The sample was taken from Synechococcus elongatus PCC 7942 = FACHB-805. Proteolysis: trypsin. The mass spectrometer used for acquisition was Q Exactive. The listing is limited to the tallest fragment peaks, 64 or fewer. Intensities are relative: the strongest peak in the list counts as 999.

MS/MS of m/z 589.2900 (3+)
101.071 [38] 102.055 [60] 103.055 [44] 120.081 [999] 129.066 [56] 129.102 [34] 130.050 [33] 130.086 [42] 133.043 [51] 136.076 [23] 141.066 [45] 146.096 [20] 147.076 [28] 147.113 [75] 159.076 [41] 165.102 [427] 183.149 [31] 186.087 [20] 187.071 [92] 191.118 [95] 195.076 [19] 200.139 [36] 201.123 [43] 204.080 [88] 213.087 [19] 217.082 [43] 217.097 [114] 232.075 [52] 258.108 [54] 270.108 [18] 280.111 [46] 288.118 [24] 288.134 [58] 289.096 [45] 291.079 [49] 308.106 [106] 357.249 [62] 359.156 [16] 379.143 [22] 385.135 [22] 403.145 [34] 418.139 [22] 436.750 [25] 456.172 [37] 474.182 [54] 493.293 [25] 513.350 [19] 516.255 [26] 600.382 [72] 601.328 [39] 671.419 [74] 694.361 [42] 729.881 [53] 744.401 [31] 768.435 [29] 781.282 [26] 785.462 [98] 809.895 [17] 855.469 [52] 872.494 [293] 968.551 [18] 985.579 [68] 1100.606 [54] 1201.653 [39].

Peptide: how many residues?
16 residues in total.

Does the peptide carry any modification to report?
Yes: carbamidomethylation on C2.

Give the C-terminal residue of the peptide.
Lysine, written K.

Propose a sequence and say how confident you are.
FC[Carbamidomethyl]AGETDISNASRPIK
ID confidence: very strong, 99%

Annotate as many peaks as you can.
m/z 101.071: AG-28 internal
m/z 102.055: imm(E)
m/z 120.081: imm(F)
m/z 129.066: AG internal
m/z 129.102: y(1)-18
m/z 130.086: y(1)-17
m/z 133.043: imm(C(cam))
m/z 141.066: AS-18 internal
m/z 147.113: y(1)
m/z 159.076: AS internal
m/z 186.087: NA internal
m/z 187.071: GE internal
m/z 201.123: IS internal
m/z 204.080: C[Carbamidomethyl]A-28 internal
m/z 217.082: TD internal
m/z 232.075: C[Carbamidomethyl]A internal
m/z 258.108: AGE internal
m/z 270.108: GET-18 internal
m/z 280.111: a(2)
m/z 288.118: GET internal
m/z 289.096: C[Carbamidomethyl]AG internal
m/z 308.106: b(2)
m/z 357.249: y(3)
m/z 359.156: AGET internal
m/z 379.143: b(3)
m/z 403.145: GETD internal
m/z 418.139: C[Carbamidomethyl]AGE internal
m/z 436.750: y(8)^2
m/z 493.293: y(9)^2
m/z 513.350: y(4)
m/z 600.382: y(5)
m/z 601.328: y(11)^2
m/z 671.419: y(6)
m/z 694.361: y(13)^2
m/z 729.881: y(14)^2
m/z 768.435: y(7)-17
m/z 781.282: b(7)
m/z 785.462: y(7)
m/z 809.895: y(15)^2
m/z 855.469: y(8)-17
m/z 872.494: y(8)
m/z 968.551: y(9)-17
m/z 985.579: y(9)
m/z 1100.606: y(10)
m/z 1201.653: y(11)